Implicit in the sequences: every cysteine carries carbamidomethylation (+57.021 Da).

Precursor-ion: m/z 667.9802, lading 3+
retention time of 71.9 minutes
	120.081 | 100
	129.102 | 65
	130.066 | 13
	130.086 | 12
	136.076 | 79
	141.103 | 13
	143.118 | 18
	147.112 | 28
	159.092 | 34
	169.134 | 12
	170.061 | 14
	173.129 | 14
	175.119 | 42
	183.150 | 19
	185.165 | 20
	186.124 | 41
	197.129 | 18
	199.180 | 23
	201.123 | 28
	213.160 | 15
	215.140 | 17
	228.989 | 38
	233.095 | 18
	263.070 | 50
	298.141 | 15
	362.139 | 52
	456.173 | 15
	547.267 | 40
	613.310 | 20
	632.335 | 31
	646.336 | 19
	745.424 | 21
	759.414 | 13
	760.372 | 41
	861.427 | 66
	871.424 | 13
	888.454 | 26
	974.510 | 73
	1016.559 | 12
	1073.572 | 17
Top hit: MEDFMNAFKEIVPSGMR (confidence 90%)
PTMs: none | Formula: C87H136N22O26S3 | Calculated mass: 2000.9158 Da | Error: +1.5 ppm | Backbone bonds with an ion: 7 of 16 | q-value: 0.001
Peak identities: 120.081 -> immonium F, 175.119 -> y1, 547.267 -> y5, 888.454 -> y8, 646.336 -> y6, 233.095 -> a2, 759.414 -> y7, 871.424 -> y15++, 1016.559 -> y9

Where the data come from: Sample details: organism: Metallosphaera javensis and Candidatus Micrarchaeota ARM-1; material: whole cells; treatment: co-culture with symbiont ARM-1. Enzyme: trypsin. Spectra from Orbitrap Exploris 480, fragmentation method HCD.